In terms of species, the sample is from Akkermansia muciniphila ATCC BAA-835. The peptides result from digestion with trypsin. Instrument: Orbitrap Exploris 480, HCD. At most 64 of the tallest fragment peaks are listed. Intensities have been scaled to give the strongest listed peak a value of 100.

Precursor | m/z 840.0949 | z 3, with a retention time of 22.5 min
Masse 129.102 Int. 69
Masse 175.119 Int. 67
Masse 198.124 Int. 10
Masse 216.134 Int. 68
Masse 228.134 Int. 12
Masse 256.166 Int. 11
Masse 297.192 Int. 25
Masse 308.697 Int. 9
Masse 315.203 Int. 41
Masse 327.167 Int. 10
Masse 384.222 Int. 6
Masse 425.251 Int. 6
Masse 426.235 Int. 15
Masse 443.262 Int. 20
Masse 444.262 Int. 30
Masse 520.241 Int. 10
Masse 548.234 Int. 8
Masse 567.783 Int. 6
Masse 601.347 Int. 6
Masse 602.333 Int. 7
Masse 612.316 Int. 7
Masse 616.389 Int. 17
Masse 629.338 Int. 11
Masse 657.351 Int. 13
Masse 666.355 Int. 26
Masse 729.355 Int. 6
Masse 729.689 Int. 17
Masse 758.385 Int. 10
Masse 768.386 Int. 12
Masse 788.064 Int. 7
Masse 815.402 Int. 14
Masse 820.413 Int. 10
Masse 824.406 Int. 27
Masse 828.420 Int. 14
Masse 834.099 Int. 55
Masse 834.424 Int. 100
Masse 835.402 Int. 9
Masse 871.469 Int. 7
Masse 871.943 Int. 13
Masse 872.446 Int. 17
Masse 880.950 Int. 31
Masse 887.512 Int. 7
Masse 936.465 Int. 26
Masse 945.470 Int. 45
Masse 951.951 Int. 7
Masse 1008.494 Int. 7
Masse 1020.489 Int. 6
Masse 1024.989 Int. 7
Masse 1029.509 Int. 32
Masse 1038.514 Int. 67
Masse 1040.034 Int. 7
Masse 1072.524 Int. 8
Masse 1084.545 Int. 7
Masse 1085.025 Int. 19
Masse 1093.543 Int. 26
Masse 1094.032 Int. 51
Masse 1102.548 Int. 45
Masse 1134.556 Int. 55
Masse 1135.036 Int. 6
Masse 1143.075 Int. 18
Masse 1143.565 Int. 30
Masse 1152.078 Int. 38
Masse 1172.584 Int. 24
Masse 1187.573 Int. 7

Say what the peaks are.
  175.119 y(1) +R
  616.389 y(5)
  308.697 y(5)²⁺
  887.512 y(7) +RD
  444.262 y(7)²⁺
  666.355 y(11)²⁺
  824.406 y(14)²⁺ +SND
  880.950 y(15)²⁺ +I
  945.470 y(16)²⁺ +E
  1038.514 y(17)²⁺ +W
  1102.548 y(18)²⁺ +Q
  1152.078 y(19)²⁺ +V
  768.386 y(19)³⁺
  216.134 b(2) +SK
  315.203 b(3) +V
  443.262 b(4) +Q
  629.338 b(5) +W
  758.385 b(6) +E
  871.469 b(7) +I
  1187.573 b(10) +SND
  951.951 b(16)²⁺
  1172.584 b(20)²⁺
  657.351 y(11)-H2O²⁺
  815.402 y(14)-H2O²⁺
  871.943 y(15)-H2O²⁺
  936.465 y(16)-H2O²⁺
  1029.509 y(17)-H2O²⁺
  1093.543 y(18)-H2O²⁺
  1094.032 y(18)-NH3²⁺
  1143.075 y(19)-H2O²⁺
  1143.565 y(19)-NH3²⁺
  198.124 b(2)-H2O
  297.192 b(3)-H2O
  425.251 b(4)-H2O
  426.235 b(4)-NH3
  612.316 b(5)-NH3
  601.347 a(5)
  834.099 parent-H2O³⁺
  834.424 parent-NH3³⁺
  228.134 internal VQ
  872.446 y(15)-H2O²⁺+i

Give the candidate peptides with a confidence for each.
  SKVQWEISNDEVTDRDTALRR (99%)